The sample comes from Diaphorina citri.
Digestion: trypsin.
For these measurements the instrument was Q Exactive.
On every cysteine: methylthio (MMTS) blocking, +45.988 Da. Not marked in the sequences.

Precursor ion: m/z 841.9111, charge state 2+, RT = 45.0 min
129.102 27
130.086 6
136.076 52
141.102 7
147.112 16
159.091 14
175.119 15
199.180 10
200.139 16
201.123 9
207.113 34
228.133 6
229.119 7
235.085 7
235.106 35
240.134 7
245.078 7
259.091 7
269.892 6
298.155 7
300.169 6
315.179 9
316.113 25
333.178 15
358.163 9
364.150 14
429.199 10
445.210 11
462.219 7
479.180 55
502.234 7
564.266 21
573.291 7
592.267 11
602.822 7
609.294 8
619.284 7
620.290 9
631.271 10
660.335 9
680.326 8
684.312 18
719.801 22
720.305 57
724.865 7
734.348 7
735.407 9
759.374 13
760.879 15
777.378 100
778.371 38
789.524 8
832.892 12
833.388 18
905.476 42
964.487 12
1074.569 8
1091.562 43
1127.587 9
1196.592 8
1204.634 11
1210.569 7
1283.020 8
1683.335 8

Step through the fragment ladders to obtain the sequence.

Taking the precursor at m/z 841.9111 with its charge of 2+, we get a neutral mass of 1681.808 Da.

y ladder, read from the C-terminal end, beginning with water plus a proton (19.018):
y1 147.112: +128.094 = K
y? 333.178: +186.066 = a gap that may be W, or A + D, or E + G (this step gives no order)
y? 462.219: +129.041 = E
y? 609.294: +147.075 = F
y? 680.326: +71.032 = A
y? 777.378: +97.052 = P
y? 905.476: +128.098 = K
y? 1091.562: +186.086 = W
y? 1204.634: +113.072 = L/I
Remainder from the last y ion to MH+: 478.18 = an unresolved gap

b ladder (N-terminus first), start = proton (1.007):
b2 235.106: +234.099 = a gap that may be A + Y, or F + S, or H + P (this step gives no order)
b3 364.150: +129.044 = E
b4 479.180: +115.030 = D
b5 592.267: +113.087 = L/I

Result: [234.099]EDLWKPAFE[186.066]K, incomplete where a mass is shown. L is written for L/I.

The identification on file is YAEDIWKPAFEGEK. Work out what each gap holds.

234.099 Da is YA, whose residues add up to 234.100.
186.066 Da is GE, whose residues add up to 186.064.
Its calculated mass is 1681.799 Da, and the precursor gives 1681.808.

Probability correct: 99%
Labelled peaks:
147.112: y1+
333.178: y3+
462.219: y4+
609.294: y5+
680.326: y6+
777.378: y7+
905.476: y8+
1091.562: y9+
1204.634: y10+
602.822: y10++
660.335: y11++
724.865: y12++
235.106: b2+
364.150: b3+
479.180: b4+
592.267: b5+
129.102: y1-H2O+
130.086: y1-NH3+
759.374: y7-H2O+
445.210: b7-NH3++
207.113: a2+
564.266: a5+
832.892: p-H2O++
833.388: p-NH3++
201.123: int. DI-CO
229.119: int. DI
245.078: int. ED
300.169: int. IW
315.179: int. WK
316.113: int. AED
358.163: int. EDI
429.199: int. AEDI
502.234: int. PAFEG
631.271: int. PAFEGE
136.076: imm Y
159.091: imm W